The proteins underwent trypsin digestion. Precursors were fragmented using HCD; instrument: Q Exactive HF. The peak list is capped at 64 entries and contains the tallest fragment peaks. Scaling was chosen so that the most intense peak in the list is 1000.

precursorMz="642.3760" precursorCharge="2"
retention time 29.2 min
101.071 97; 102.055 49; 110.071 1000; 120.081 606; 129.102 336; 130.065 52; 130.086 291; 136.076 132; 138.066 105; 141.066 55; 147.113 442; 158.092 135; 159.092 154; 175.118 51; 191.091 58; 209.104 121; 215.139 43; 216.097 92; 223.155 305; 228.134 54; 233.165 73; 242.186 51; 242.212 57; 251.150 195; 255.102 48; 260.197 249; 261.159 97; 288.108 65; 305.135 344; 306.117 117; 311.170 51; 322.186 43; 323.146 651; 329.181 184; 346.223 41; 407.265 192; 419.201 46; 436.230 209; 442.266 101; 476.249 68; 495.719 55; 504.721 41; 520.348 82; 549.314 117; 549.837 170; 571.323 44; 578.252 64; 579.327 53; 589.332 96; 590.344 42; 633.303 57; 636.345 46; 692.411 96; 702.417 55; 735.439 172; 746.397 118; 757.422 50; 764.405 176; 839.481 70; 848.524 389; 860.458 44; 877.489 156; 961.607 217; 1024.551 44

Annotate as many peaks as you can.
{"y1": 147.11, "y2": 260.20, "y3": 407.27, "y4": 520.35, "y6": 735.44, "y7": 848.52, "y8": 961.61, "y9^2+": 549.84, "b3": 323.15, "b4": 436.23, "b5": 549.31, "b6": 636.35, "b7": 764.41, "b8": 877.49, "b9": 1024.55, "y1-H2O": 129.10, "y1-NH3": 130.09, "y2-H2O": 242.19, "b3-H2O": 305.14, "b3-NH3": 306.12, "b4-NH3": 419.20, "b7-H2O": 746.40, "b8-NH3": 860.46, "a2": 158.09, "internal-AH": 209.10, "internal-SQ": 216.10, "internal-HI-CO": 223.16, "internal-LF-CO": 233.17, "internal-HI": 251.15, "internal-LF": 261.16, "internal-LSQ-H2O": 311.17, "internal-AHI": 322.19, "internal-LSQ": 329.18, "internal-ILSQ": 442.27, "internal-SQLF": 476.25, "Imm-Q": 101.07, "Imm-H": 110.07, "Imm-F": 120.08}

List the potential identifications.
1) NAHILSQLFLK, probability 99%

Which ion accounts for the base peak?
Peak m/z 110.071 -> Imm-H: the immonium ion of histidine.

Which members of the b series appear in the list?
b3, b4, b5, b6, b7, b8 and b9.

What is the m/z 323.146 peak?
The ion observed at m/z 323.146 is b3. It represents the first 3 residues (NAH), charge 1+.

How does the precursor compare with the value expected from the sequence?
Expected m/z 642.3772; deviation -1.8 ppm.